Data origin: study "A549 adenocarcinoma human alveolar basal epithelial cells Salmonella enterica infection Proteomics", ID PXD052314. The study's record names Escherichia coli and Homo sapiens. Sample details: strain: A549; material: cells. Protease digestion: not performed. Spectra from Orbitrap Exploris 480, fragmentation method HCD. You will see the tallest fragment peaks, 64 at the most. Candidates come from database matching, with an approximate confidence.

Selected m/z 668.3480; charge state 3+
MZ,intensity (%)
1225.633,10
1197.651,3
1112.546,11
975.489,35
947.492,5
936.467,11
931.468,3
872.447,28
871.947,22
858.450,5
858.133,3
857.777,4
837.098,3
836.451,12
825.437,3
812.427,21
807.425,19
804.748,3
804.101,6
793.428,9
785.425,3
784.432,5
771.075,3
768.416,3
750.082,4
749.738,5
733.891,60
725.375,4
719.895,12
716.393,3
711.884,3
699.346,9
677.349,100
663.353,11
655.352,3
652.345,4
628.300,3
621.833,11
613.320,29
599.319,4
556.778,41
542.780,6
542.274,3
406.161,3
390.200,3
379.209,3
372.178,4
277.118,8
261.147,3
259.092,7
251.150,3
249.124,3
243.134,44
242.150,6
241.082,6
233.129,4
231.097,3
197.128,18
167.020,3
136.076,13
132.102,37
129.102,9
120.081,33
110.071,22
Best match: AREAEAAIYHLQLFEEL [secure]
Modifications: none
Calculated mass: 2002.0160 Da
Precursor mass error: +3.1 ppm
Matched intensity: 79%
Backbone bonds with an ion: 11 of 16
Protein: Pyruvate kinase PKM (PKM, P14618)
Residues: 382-398
Protein's organism: Homo sapiens
Ions assigned: imm. H at 110.07, imm. F at 120.08, y1 at 132.10, imm. Y at 136.08, internal EE-CO at 231.10, internal EE-H2O at 241.08, internal LQ at 242.15, y2-H2O at 243.13, internal FE-CO at 249.12, internal HL at 251.15, internal EE at 259.09, y2 at 261.15, internal FE at 277.12, y3-H2O at 372.18, internal HLQ at 379.21, internal LFE at 390.20, internal FEE at 406.16, internal YHLQ at 542.27, b10(2+) at 556.78, b11(2+) at 613.32, b6 at 628.30, b12(2+) at 677.35, b7 at 699.35, b13-NH3(2+) at 725.38, b13(2+) at 733.89, a8 at 784.43, b14(2+) at 807.43, b8 at 812.43, b15(2+) at 871.95, b15(2+) 13C at 872.45, b16(2+) at 936.47, a9 at 947.49, b9 at 975.49, b10 at 1112.55, b11 at 1225.63